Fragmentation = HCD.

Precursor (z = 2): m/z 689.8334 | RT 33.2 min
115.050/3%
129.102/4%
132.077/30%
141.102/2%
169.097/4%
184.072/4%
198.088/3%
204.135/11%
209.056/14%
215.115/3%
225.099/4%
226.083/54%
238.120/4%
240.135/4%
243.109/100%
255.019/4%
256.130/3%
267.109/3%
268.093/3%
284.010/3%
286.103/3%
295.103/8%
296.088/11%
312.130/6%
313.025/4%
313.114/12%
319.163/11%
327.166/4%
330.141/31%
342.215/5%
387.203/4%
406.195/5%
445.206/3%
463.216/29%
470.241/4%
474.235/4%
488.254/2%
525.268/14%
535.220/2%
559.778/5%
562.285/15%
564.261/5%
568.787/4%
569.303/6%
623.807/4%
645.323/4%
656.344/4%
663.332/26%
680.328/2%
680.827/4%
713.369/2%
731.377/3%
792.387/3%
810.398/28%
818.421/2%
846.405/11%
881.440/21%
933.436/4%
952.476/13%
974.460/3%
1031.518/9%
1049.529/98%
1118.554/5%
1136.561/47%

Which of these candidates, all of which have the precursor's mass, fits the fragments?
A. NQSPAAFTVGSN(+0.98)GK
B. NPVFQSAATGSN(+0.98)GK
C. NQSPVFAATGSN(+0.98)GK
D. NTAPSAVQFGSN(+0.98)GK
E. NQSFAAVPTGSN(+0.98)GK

Candidate A.

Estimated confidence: near certain
Explained peaks:
| m/z | ion |
|---|---|
| 129.102 | y1-H2O+ |
| 141.102 | PA-CO internal |
| 169.097 | PA internal |
| 204.135 | y2+ |
| 215.115 | a2+ |
| 225.099 | b2-H2O+ |
| 226.083 | b2-NH3+ |
| 238.120 | SPA-H2O internal |
| 240.135 | PAA internal |
| 243.109 | b2+ |
| 256.130 | SPA internal |
| 312.130 | b3-H2O+ |
| 313.114 | b3-NH3+ |
| 319.163 | y3+ |
| 327.166 | SPAA internal |
| 330.141 | b3+ |
| 387.203 | PAAF internal |
| 406.195 | y4+ |
| 445.206 | y5-H2O+ |
| 463.216 | y5+ |
| 488.254 | PAAFT internal |
| 525.268 | y11++ |
| 559.778 | y12-H2O++ |
| 562.285 | y6+ |
| 568.787 | y12++ |
| 623.807 | y13-H2O++ |
| 645.323 | y7-H2O+ |
| 663.332 | y7+ |
| 680.827 | p-H2O++ |
| 792.387 | y8-H2O+ |
| 810.398 | y8+ |
| 881.440 | y9+ |
| 952.476 | y10+ |
| 1031.518 | y11-H2O+ |
| 1049.529 | y11+ |
| 1118.554 | y12-H2O+ |
| 1136.561 | y12+ |